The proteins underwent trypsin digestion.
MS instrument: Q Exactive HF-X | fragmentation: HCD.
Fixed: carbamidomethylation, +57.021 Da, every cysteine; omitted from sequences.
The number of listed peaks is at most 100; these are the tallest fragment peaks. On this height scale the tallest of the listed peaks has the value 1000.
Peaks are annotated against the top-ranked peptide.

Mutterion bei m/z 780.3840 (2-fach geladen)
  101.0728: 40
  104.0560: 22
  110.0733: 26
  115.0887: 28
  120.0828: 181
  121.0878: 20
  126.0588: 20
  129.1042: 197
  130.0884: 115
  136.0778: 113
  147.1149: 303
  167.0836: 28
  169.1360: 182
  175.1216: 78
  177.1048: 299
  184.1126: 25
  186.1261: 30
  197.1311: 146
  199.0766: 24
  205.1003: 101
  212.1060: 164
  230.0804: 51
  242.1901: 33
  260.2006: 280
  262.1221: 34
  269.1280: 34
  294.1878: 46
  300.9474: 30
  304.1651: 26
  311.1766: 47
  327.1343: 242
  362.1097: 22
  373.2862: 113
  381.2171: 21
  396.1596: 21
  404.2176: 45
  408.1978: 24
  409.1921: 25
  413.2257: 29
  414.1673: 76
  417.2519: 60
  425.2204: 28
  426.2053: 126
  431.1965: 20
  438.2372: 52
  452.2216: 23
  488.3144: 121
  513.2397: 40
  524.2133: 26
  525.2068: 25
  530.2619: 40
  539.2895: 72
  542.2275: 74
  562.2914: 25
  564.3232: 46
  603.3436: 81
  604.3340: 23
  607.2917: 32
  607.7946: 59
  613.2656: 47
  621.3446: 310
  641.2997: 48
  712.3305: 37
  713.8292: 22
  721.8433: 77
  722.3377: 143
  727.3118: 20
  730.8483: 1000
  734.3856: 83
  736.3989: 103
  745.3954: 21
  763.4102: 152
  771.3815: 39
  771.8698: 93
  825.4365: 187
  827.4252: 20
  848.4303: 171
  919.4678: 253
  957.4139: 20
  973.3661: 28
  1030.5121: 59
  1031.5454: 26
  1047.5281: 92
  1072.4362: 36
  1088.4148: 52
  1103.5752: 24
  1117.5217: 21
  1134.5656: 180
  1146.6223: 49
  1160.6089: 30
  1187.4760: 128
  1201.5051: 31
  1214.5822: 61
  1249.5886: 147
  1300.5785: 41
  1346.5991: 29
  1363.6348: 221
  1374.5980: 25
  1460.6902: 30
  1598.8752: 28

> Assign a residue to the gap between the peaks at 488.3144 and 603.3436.
The distance between the peaks is 115.0292, which fits the residue mass of aspartate (D), 115.0269.

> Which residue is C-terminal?
It is lysine (K).

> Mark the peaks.
| m/z | ion |
|---|---|
| 147.1149 | y1 |
| 260.2006 | y2 |
| 373.2862 | y3 |
| 488.3144 | y4 |
| 603.3436 | y5 |
| 734.3856 | y6 |
| 848.4303 | y7 |
| 919.4678 | y8 |
| 1047.5281 | y9 |
| 1134.5656 | y10 |
| 1249.5886 | y11 |
| 1363.6348 | y12 |
| 1460.6902 | y13 |
| 730.8483 | y13++ |
| 197.1311 | b2 |
| 311.1766 | b3 |
| 426.2053 | b4 |
| 513.2397 | b5 |
| 641.2997 | b6 |
| 712.3305 | b7 |
| 957.4139 | b9 |
| 1187.4760 | b11 |
| 129.1042 | y1-H2O |
| 130.0884 | y1-NH3 |
| 242.1901 | y2-H2O |
| 1346.5991 | y12-NH3 |
| 721.8433 | y13-H2O++ |
| 722.3377 | y13-NH3++ |
| 408.1978 | b4-H2O |
| 169.1360 | a2 |
| 771.3815 | precursor-H2O++ |
| 771.8698 | precursor-NH3++ |
| 184.1126 | internal PN-CO |
| 212.1060 | internal PN |
| 230.0804 | internal ND |
| 327.1343 | internal PND |
| 362.1097 | internal MDD |
| 414.1673 | internal PNDS |
| 542.2275 | internal PNDSQ |
| 613.2656 | internal PNDSQA |
| 101.0728 | imm(Q) |
| 104.0560 | imm(M) |

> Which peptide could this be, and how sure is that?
{"VPNDSQANMDDILK": 0.99}

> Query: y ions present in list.
y1, y2, y3, y4, y5, y6, y7, y8, y9, y10, y11, y12 and y13.

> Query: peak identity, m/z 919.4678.
The identity of the m/z 919.4678 peak is y8: the last 8 residues (ANMDDILK), charge 1+.

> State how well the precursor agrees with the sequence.
m/z (calc) = 780.3721; error = +15.2 ppm.